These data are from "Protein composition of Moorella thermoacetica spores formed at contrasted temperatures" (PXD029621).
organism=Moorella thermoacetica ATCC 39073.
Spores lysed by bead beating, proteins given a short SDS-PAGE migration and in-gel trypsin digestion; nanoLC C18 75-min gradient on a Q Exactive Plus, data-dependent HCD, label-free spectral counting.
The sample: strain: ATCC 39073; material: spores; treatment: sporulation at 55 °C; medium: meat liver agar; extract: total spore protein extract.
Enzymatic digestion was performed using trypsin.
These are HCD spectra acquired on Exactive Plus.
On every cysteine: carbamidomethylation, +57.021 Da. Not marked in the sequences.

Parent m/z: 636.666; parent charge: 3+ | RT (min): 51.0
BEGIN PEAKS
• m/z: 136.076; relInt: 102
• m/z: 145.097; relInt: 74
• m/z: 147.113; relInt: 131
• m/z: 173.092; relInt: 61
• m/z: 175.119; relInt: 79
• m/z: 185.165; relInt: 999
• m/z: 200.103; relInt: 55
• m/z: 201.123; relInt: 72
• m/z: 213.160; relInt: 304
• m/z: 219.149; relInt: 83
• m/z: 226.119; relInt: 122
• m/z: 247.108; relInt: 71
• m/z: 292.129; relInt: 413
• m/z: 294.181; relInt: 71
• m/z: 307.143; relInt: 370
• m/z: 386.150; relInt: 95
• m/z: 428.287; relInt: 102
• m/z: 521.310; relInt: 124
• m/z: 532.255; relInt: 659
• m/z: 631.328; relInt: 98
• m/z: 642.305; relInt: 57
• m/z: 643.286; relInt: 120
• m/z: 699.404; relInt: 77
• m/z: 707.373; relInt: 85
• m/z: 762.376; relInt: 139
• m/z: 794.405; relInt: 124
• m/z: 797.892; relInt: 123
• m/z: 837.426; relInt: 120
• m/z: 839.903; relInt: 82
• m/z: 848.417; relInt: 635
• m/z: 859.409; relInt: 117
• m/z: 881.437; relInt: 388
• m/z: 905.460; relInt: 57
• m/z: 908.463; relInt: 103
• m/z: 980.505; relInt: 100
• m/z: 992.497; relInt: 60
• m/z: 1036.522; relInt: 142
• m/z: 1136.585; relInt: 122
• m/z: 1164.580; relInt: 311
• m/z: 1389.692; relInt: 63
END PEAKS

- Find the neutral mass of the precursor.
  Neutral mass: 1906.976 Da; formula: (m/z − 1.00728) × 3.

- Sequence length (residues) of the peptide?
  16 residues long.

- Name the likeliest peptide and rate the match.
  VITAFDRFVAQQPQCK, near certain, 99%

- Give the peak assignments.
  145.097 internal TA-CO | 147.113 y1+ | 173.092 internal TA | 185.165 a2+ | 200.103 internal AQ | 213.160 b2+ | 226.119 internal QP | 307.143 y2+ | 386.150 internal PQC | 532.255 y4+ | 631.328 y10++ | 643.286 y5-NH3+ | 762.376 y12++ | 797.892 y13++ | 839.903 y14-NH3++ | 848.417 y14++ | 859.409 y7+ | 881.437 b15++

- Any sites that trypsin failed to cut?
  The enzyme failed to cut after R7, giving a count of 1.

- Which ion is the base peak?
  m/z 185.165 is identified as a2+, representing the first 2 residues (VI), charge 1+, minus CO.

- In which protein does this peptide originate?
  Carbon monoxide dehydrogenase/acetyl-CoA synthase subunit beta (P27989), residues 45 to 60; number of other genes with the same peptide: 1.